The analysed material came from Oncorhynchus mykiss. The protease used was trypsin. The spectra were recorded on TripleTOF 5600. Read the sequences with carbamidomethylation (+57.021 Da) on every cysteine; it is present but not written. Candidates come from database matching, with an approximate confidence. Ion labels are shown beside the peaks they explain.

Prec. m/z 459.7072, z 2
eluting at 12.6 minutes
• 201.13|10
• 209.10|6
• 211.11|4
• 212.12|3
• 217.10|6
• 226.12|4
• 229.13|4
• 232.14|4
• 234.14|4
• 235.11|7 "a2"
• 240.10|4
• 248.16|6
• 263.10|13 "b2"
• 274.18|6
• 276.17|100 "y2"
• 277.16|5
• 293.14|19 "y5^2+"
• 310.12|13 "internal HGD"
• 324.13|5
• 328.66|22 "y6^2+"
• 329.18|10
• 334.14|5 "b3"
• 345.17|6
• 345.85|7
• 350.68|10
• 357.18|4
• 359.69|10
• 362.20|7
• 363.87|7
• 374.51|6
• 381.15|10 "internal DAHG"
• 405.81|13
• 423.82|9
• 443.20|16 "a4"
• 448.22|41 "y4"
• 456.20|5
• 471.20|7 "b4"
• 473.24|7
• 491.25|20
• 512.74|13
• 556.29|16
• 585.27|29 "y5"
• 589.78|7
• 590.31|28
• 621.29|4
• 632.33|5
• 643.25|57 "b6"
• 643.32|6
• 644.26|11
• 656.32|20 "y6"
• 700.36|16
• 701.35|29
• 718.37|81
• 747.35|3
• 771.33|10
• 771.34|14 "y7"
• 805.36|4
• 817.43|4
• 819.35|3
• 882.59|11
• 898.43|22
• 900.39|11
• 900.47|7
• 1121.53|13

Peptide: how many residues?
It contains 8 residues.

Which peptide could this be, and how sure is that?
FDAHGDTR
Match confidence: confident, 99%